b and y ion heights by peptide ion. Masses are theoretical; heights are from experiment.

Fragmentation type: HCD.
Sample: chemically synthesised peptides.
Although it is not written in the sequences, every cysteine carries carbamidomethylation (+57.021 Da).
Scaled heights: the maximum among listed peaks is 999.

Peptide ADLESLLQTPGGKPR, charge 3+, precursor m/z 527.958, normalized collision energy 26
{187.0713, 130} b(2)
{300.1554, 130} b(3)
{306.1848, 110} y(6)++
{356.7086, 60} y(7)++
{420.7379, 80} y(8)++
{429.1980, 60} b(4)
{477.2800, 290} y(9)++
{514.3096, 20} y(5)
{533.8220, 180} y(10)++
{577.3380, 999} y(11)++
{611.3624, 330} y(6)
{629.3141, 20} b(6)
{641.8593, 669} y(12)++
{698.4014, 470} y(13)++
{712.4100, 140} y(7)
{742.3981, 10} b(7)
{755.9149, 120} y(14)++
{840.4686, 90} y(8)
{953.5527, 40} y(9)

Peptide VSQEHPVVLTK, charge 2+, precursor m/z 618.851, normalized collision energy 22
{147.1128, 210} y(1)
{187.1077, 80} b(2)
{248.1605, 360} y(2)
{315.1663, 70} b(3)
{361.2445, 260} y(3)
{397.2502, 40} y(7)++
{444.2089, 220} b(4)
{460.3130, 130} y(4)
{461.7715, 40} y(8)++
{495.2744, 30} b(9)++
{525.8007, 509} y(9)++
{545.7982, 70} b(10)++
{559.3813, 30} y(5)
{569.3168, 999} y(10)++
{581.2678, 579} b(5)
{656.4341, 789} y(6)
{678.3206, 20} b(6)
{777.3890, 100} b(7)
{793.4930, 400} y(7)
{876.4574, 190} b(8)
{922.5356, 220} y(8)
{989.5414, 260} b(9)
{1050.5942, 70} y(9)
{1090.5891, 160} b(10)
{1137.6262, 30} y(10)

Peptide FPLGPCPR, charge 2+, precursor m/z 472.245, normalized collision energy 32
{175.1190, 100} y(1)
{245.1284, 200} b(2)
{265.1312, 50} y(4)++
{272.1717, 50} y(2)
{293.6419, 20} y(5)++
{350.1840, 20} y(6)++
{358.2125, 30} b(3)
{398.7104, 519} y(7)++
{415.2340, 30} b(4)
{529.2551, 240} y(4)
{586.2766, 999} y(5)
{699.3607, 739} y(6)
{796.4134, 170} y(7)

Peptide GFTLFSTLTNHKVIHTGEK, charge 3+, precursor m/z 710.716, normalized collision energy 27
{147.1128, 50} y(1)
{205.0972, 130} b(2)
{306.1448, 240} b(3)
{333.1768, 20} y(3)
{419.2289, 50} b(4)
{434.2245, 30} y(4)
{571.2834, 70} y(5)
{581.8200, 40} y(10)++
{632.3439, 50} y(11)++
{684.3675, 40} y(6)
{688.8859, 50} y(12)++
{739.4097, 110} y(13)++
{782.9257, 509} y(14)++
{783.4359, 390} y(7)
{856.4600, 999} y(15)++
{913.0020, 270} y(16)++
{963.5258, 280} y(17)++
{1263.6804, 40} y(11)

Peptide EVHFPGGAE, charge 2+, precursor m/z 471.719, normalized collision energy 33
{148.0604, 999} y(1)
{219.0975, 180} y(2)
{366.1772, 719} b(3)
{430.1932, 70} y(5)
{513.2456, 420} b(4)
{724.3413, 280} b(7)
{795.3784, 90} b(8)

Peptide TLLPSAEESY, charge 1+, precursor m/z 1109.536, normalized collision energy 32
{182.0812, 80} y(1)
{215.1390, 509} b(2)
{269.1132, 120} y(2)
{328.2231, 130} b(3)
{398.1558, 60} y(3)
{425.2758, 40} b(4)
{527.1984, 30} y(4)
{583.3450, 30} b(6)
{598.2355, 40} y(5)
{685.2675, 30} y(6)
{712.3876, 40} b(7)
{782.3203, 999} y(7)
{841.4302, 20} b(8)
{895.4044, 170} y(8)

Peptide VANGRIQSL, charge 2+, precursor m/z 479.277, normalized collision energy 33
{132.1019, 100} y(1)
{171.1128, 260} b(2)
{219.1339, 150} y(2)
{285.1557, 20} b(3)
{347.1925, 10} y(3)
{498.2783, 50} b(5)
{611.3624, 30} b(6)
{616.3777, 20} y(5)
{673.3992, 210} y(6)
{739.4210, 160} b(7)
{787.4421, 999} y(7)
{826.4530, 40} b(8)
{858.4792, 659} y(8)

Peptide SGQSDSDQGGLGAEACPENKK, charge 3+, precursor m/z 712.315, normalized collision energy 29
{145.0608, 200} b(2)
{147.1128, 40} y(1)
{273.1194, 220} b(3)
{275.2078, 40} y(2)
{308.1767, 40} y(5)++
{360.1514, 110} b(4)
{388.1920, 30} y(6)++
{389.2507, 60} y(3)
{423.7105, 40} y(7)++
{475.1783, 50} b(5)
{488.2318, 30} y(8)++
{518.2933, 20} y(4)
{523.7504, 40} y(9)++
{552.2611, 150} y(10)++
{562.2103, 10} b(6)
{608.8032, 40} y(11)++
{615.3461, 360} y(5)
{637.3139, 60} y(12)++
{665.8246, 290} y(13)++
{729.8539, 200} y(14)++
{775.3767, 140} y(6)
{787.3674, 230} y(15)++
{805.2958, 20} b(8)
{830.8834, 430} y(16)++
{846.4138, 200} y(7)
{888.3969, 430} y(17)++
{919.3388, 40} b(10)
{931.9129, 999} y(18)++
{975.4564, 140} y(8)
{995.9422, 30} y(19)++
{1024.4529, 20} y(20)++
{1032.4229, 10} b(11)
{1046.4935, 70} y(9)
{1103.5150, 240} y(10)
{1216.5990, 30} y(11)
{1273.6205, 40} y(12)
{1330.6420, 70} y(13)

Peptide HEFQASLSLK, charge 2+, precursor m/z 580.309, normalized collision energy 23
{147.1128, 130} y(1)
{260.1969, 70} y(2)
{267.1088, 759} b(2)
{347.2289, 80} y(3)
{414.1772, 80} b(3)
{450.7141, 20} b(8)++
{542.2358, 60} b(4)
{547.3450, 30} y(5)
{613.2729, 20} b(5)
{618.3821, 60} y(6)
{700.3049, 30} b(6)
{746.4407, 120} y(7)
{813.3890, 70} b(7)
{893.5091, 999} y(8)
{900.4210, 110} b(8)
{1013.5051, 80} b(9)
{1022.5517, 539} y(9)